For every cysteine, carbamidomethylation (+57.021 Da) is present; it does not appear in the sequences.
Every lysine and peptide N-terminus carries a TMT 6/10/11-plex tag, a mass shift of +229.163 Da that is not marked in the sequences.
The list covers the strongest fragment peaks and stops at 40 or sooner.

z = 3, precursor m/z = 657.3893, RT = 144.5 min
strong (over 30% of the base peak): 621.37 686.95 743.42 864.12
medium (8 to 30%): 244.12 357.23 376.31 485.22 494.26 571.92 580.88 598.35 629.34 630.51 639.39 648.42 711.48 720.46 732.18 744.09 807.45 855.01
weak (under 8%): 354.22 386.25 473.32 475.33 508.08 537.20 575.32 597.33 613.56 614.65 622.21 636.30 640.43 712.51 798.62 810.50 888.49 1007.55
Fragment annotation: 244.12 = y(2), 357.23 = y(3), 473.32 = b(7)++, 485.22 = y(4), 571.92 = b(9)-H2O++, 580.88 = b(9)++, 598.35 = y(5), 621.37 = b(10)-H2O++, 686.95 = b(11)++, 711.48 = y(6), 712.51 = y(6) isotope, 720.46 = b(4), 743.42 = b(12)++, 798.62 = b(13)-H2O++, 807.45 = b(13)++, 810.50 = y(7), 855.01 = b(14)-H2O++, 864.12 = b(14)++, 888.49 = b(6), 1007.55 = y(9)-H2O
Potential peptides:
1. ITYLPAGQSVLLQLPQ (prob. 0.99)
Modifications: only the fixed ones
Elemental formula: C89[13C]4H153N20[15N]O25
Precursor mass error: +0.5 ppm
Share of listed intensity explained: 72%
Protein's organism: Homo sapiens
Measured neutral mass: 1969.146 Da
Stretches of unproven order: I1-L4, P5-A6, Q8-S9, P15-Q16

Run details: The sample was sourced from Homo sapiens. Sample conditions: fraction: 2. Enzyme: trypsin. The measurements used Orbitrap Fusion Lumos as the mass spectrometer and CID for fragmentation. The fragment scans are low resolution (about ±0.5 m/z).